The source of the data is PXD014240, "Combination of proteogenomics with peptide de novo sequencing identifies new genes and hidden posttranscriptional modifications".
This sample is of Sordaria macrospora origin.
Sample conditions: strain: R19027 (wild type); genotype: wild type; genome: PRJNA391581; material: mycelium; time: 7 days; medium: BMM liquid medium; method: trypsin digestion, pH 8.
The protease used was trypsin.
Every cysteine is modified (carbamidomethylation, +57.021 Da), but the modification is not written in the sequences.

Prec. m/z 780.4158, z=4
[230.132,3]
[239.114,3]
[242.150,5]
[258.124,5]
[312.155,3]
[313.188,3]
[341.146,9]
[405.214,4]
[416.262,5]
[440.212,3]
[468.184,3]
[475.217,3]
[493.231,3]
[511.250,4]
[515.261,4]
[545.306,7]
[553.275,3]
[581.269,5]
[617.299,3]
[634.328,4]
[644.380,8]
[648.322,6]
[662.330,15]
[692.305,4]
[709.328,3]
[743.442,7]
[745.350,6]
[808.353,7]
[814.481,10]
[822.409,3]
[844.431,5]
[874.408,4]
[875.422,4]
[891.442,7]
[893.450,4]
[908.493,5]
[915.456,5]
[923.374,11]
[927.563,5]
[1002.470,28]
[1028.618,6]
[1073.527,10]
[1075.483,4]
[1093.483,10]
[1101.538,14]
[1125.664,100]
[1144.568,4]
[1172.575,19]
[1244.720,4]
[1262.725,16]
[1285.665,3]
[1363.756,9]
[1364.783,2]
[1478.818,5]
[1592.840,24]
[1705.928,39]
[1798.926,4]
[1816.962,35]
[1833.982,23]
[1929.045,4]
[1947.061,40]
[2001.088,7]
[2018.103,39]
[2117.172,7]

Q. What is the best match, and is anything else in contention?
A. AWKEFPDQVAIQLNDTHPTLAVVELQR
Match probability: 99%

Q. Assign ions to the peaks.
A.
- 230.132: a2
- 239.114: TH internal
- 242.150: IQ internal
- 258.124: b2
- 313.188: AIQ internal
- 341.146: PDQ internal
- 405.214: KEF internal
- 416.262: y3
- 440.212: PDQV internal
- 468.184: NDTH internal
- 511.250: PDQVA internal
- 515.261: b4
- 545.306: y4
- 634.328: b11-H2O++
- 644.380: y5
- 662.330: b5
- 743.442: y6
- 814.481: y7
- 874.408: b7
- 908.493: y16-H2O++
- 927.563: y8
- 1002.470: b8
- 1028.618: y9
- 1101.538: b9
- 1125.664: y10
- 1144.568: b20-NH3++
- 1172.575: b10
- 1244.720: y11-H2O
- 1262.725: y11
- 1285.665: b11
- 1592.840: y14
- 1705.928: y15
- 1816.962: y16-NH3
- 1833.982: y16
- 1929.045: y17-H2O
- 1947.061: y17
- 2001.088: y18-NH3
- 2018.103: y18
- 2117.172: y19

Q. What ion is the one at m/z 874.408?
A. What appears at m/z 874.408 is b7, namely the first 7 residues (AWKEFPD), charge 1+.

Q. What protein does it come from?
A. Alpha-1,4 glucan phosphorylase (SMACR_09126, A0A8S8ZGG3), residues 375 to 401.